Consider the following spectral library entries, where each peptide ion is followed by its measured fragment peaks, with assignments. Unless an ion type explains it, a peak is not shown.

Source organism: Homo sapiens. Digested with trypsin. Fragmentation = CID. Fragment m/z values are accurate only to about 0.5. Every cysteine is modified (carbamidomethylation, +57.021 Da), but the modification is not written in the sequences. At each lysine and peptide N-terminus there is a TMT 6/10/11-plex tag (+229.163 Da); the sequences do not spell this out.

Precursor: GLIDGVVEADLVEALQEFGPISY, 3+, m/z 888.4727
<pre>
269.08 : 18 <y2>
479.19 : 83 <y4>
536.31 : 58 <y5>
542.22 : 13 <b9++>
656.27 : 28 <b11++>
683.25 : 29 <y6>
706.04 : 23 <b12++>
770.30 : 36 <b13++>
805.88 : 60 <b14++>
812.30 : 24 <y7>
853.39 : 17 <b15-H2O++>
862.41 : 81 <b15++>
940.28 : 16 <y8>
990.94 : 100 <b17++>
1053.46 : 11 <y9>
1064.72 : 73 <b18++>
1083.51 : 14 <b9>
1092.92 : 69 <b19++>
1198.52 : 34 <b10 or b21++>
1410.95 : 17 <b12>
1724.10 : 28 <b15>
1725.03 : 13 <b15 isotope>
</pre>
Chance of being right: 0.99

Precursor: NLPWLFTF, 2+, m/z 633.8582
<pre>
249.06 : 9 <y2-H2O>
267.08 : 41 <y2>
344.18 : 2 <b1>
396.09 : 2 <y3-H2O>
414.20 : 16 <y3>
415.04 : 2 <y3 isotope>
457.27 : 12 <b2>
509.16 : 4 <y4-H2O>
527.16 : 8 <y4>
528.31 : 4 <y4 isotope>
537.30 : 5 <b3-NH3>
624.84 : 100 <precursor-H2O++>
740.31 : 19 <b4>
741.42 : 1 <b4 isotope>
810.24 : 9 <y6>
811.21 : 2 <y6 isotope>
853.52 : 51 <b5>
1000.65 : 89 <b6>
</pre>
Chance of being right: 0.99